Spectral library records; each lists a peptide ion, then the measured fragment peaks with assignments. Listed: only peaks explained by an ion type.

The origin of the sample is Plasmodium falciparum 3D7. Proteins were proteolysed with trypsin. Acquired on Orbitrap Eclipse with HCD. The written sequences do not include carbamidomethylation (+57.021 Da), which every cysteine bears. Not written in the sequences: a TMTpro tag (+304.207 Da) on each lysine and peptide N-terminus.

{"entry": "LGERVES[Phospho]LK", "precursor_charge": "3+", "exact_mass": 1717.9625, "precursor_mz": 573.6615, "ms2": [[541.004, 999, "precursor-H3PO4(3+)"], [451.321, 265, "y1"], [529.302, 205, "b7-H3PO4(2+)"], [305.215, 184, "whole tag"], [494.792, 170, "b6(2+)"], [743.440, 147, "b4-NH3"], [418.299, 141, "b1"], [380.736, 133, "b4(2+)"], [564.405, 124, "y2"], [633.427, 109, "y3-H3PO4"], [762.469, 101, "y4-H3PO4"], [604.362, 67, "b3"], [585.844, 58, "b8-H3PO4(2+)"], [475.321, 50, "b2"], [842.507, 46, "b5-NH3"], [390.304, 46, "a1"]]}
Posterior probability: 0.99

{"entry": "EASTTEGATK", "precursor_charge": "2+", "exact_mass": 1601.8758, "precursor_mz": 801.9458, "ms2": [[434.258, 999, "b1"], [680.427, 643, "y4"], [451.321, 628, "y1"], [552.369, 539, "y2"], [505.295, 527, "b2"], [923.465, 504, "b6"], [1051.524, 426, "b8"], [592.327, 410, "b3"], [980.487, 388, "b7"], [305.215, 373, "whole tag"], [693.375, 312, "b4"], [910.518, 267, "y6"], [1169.633, 260, "y9"], [794.423, 243, "b5"], [809.470, 243, "y5"], [406.263, 227, "a1"], [1098.598, 214, "y8"], [623.406, 211, "y3"], [1152.572, 181, "b9"], [1023.529, 159, "a8"], [1011.565, 156, "y7"], [905.455, 128, "b6-H2O"], [665.380, 125, "a4"], [776.412, 115, "b5-H2O"], [675.364, 115, "b4-H2O"], [477.300, 114, "a2"], [895.470, 97, "a6"], [564.332, 97, "a3"], [792.941, 94, "precursor-H2O(2+)"], [791.460, 62, "y5-H2O"], [766.428, 62, "a5"], [1134.562, 61, "b9-H2O"], [574.317, 61, "b3-H2O"]]}
Posterior probability: 0.99

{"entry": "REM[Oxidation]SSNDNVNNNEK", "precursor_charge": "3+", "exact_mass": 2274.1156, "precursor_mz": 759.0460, "ms2": [[451.320, 999, "y1"], [580.363, 556, "y2"], [628.289, 545, "b8(2+) M+1"], [627.789, 470, "b8(2+)"], [694.406, 396, "y3"], [1076.529, 396, "b7-CH4SO"], [571.268, 373, "b7(2+) M+1"], [305.214, 364, "whole tag"], [570.767, 340, "b7(2+)"], [922.491, 332, "y5"], [1190.571, 296, "b8-CH4SO"], [808.449, 294, "y4"], [562.356, 184, "y2-H2O"], [905.466, 167, "y5-NH3"], [1254.571, 112, "b8"], [1141.530, 103, "b7 M+1"], [1140.526, 94, "b7"], [677.382, 86, "y3-NH3"], [573.332, 85, "b2-NH3"]]}
Posterior probability: 0.99

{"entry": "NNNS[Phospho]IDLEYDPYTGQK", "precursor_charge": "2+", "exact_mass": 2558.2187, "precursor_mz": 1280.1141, "ms2": [[451.321, 999, "y1"], [997.565, 948, "y6"], [305.215, 703, "whole tag"], [419.258, 670, "b1"], [636.401, 635, "y3"], [716.366, 602, "b4-H3PO4"], [944.476, 468, "b6-H3PO4"], [647.344, 451, "b3"], [737.449, 437, "y4"], [533.302, 428, "b2"], [829.450, 266, "b5-H3PO4"], [136.076, 235, "imm(Y)"], [579.379, 200, "y2"], [1186.605, 160, "b8-H3PO4"], [979.556, 127, "y6-H2O"], [233.128, 117, "internal PY-CO"], [391.263, 115, "a1"], [1464.694, 106, "b10-H3PO4"], [1112.594, 105, "y7"], [619.349, 102, "a3"], [562.353, 101, "y2-NH3"], [1057.562, 97, "b7-H3PO4"], [900.511, 96, "y5"], [362.172, 88, "internal PYT"], [261.123, 82, "internal PY"], [547.252, 75, "internal PYTGQ"], [1042.452, 73, "b6"], [719.440, 69, "y4-H2O"], [505.307, 67, "a2"]]}
Posterior probability: 0.98

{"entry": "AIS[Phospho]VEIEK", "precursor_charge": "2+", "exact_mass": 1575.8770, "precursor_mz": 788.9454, "ms2": [[739.957, 999, "precursor-H3PO4(2+)"], [376.252, 637, "b1"], [451.320, 436, "y1"], [305.214, 349, "whole tag"], [786.469, 341, "b5-H3PO4"], [580.363, 308, "y2"], [558.357, 281, "b3-H3PO4"], [489.336, 246, "b2"], [693.447, 224, "y3"], [657.426, 192, "b4-H3PO4"], [348.257, 190, "a1"], [822.489, 179, "y4"], [1028.594, 171, "b7-H3PO4"], [804.478, 154, "y4-H2O"], [899.552, 150, "b6-H3PO4"], [990.578, 148, "y6-H3PO4"], [1103.662, 135, "y7-H3PO4"], [921.557, 102, "y5"], [461.341, 78, "a2"], [562.352, 48, "y2-H2O"], [675.437, 42, "y3-H2O"], [884.446, 33, "b5"]]}
Posterior probability: 0.99